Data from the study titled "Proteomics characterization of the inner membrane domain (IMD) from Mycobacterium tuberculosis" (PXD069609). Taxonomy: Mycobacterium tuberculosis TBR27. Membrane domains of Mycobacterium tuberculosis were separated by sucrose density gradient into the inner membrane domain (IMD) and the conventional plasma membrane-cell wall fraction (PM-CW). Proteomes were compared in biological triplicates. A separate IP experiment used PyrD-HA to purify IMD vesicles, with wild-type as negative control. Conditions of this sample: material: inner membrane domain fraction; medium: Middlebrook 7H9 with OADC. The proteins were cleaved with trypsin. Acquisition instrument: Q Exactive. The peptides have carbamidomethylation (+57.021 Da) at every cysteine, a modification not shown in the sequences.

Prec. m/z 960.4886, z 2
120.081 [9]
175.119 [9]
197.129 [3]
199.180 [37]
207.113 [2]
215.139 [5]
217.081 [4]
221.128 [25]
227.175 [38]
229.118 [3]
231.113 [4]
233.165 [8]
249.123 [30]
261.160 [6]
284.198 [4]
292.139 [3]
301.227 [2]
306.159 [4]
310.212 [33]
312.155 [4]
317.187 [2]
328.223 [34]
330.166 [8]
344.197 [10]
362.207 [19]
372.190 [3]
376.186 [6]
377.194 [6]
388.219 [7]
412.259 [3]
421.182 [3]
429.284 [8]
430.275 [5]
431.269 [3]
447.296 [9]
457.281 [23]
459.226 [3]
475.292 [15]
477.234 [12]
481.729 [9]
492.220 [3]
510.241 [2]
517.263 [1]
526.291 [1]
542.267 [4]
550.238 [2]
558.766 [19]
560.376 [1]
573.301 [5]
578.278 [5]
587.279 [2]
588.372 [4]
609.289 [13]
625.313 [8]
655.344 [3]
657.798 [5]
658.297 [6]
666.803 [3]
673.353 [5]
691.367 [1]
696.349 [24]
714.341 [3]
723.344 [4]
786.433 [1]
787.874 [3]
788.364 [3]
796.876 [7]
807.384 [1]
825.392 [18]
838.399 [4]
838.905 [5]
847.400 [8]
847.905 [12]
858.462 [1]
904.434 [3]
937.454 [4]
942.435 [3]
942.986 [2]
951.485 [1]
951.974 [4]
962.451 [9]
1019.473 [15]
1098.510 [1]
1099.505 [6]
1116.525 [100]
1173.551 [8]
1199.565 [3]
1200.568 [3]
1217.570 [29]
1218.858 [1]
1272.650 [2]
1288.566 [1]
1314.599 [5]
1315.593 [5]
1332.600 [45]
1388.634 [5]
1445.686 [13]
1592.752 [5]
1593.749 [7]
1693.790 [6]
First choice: LITFIDTPGHEAFTAMR
Conf.: firm, 99%
Not ruled out: none
Modifications: none; Formula: C87H134N22O25S; Theoretical neutral mass: 1918.9611 Da; Bonds covered: 14 of 16; Order taken from the database: F13-T14
Peak labels: 120.081 (imm. F) | 175.119 (y1) | 197.129 (int(IT-H2O)) | 199.180 (a2) | 215.139 (int(IT)) | 217.081 (int(DT)) | 221.128 (int(TF-CO)) | 227.175 (b2) | 229.118 (int(ID)) | 231.113 (int(TF-H2O)) | 233.165 (int(FI-CO)) | 249.123 (int(TF)) | 261.160 (int(FI)) | 292.139 (int(PGH)) | 306.159 (y2) | 310.212 (b3-H2O) | 312.155 (int(IDT-H2O)) | 328.223 (b3) | 330.166 (int(IDT)) | 344.197 (int(ITF-H2O)) | 362.207 (int(ITF)) | 376.186 (int(FID)) | 377.194 (y3) | 421.182 (int(PGHE)) | 447.296 (a4) | 457.281 (b4-H2O) | 475.292 (b4) | 477.234 (int(TFID)) | 481.729 (y8^2) | 492.220 (int(PGHEA)) | 510.241 (y9^2) | 558.766 (y10^2) | 560.376 (a5) | 588.372 (b5) | 609.289 (y11^2) | 625.313 (y5) | 657.798 (y12-H2O^2) | 658.297 (y12-H2O^2 isotope) | 666.803 (y12^2) | 696.349 (y6) | 714.341 (y13-H2O^2) | 723.344 (y13^2) | 786.433 (b7-H2O) | 787.874 (y14-H2O^2) | 788.364 (y14-NH3^2) | 796.876 (y14^2) | 807.384 (y7-H2O) | 825.392 (y7) | 838.399 (y15-H2O^2) | 838.905 (y15-H2O^2 isotope) | 847.400 (y15^2) | 847.905 (y15^2 isotope) | 951.485 (prec-H2O^2) | 951.974 (prec-NH3^2) | 962.451 (y8) | 1019.473 (y9) | 1098.510 (y10-H2O) | 1099.505 (y10-NH3) | 1116.525 (y10) | 1199.565 (y11-H2O) | 1200.568 (y11-H2O isotope) | 1217.570 (y11) | 1314.599 (y12-H2O) | 1315.593 (y12-H2O isotope) | 1332.600 (y12) | 1445.686 (y13) | 1592.752 (y14) | 1593.749 (y14 isotope) | 1693.790 (y15)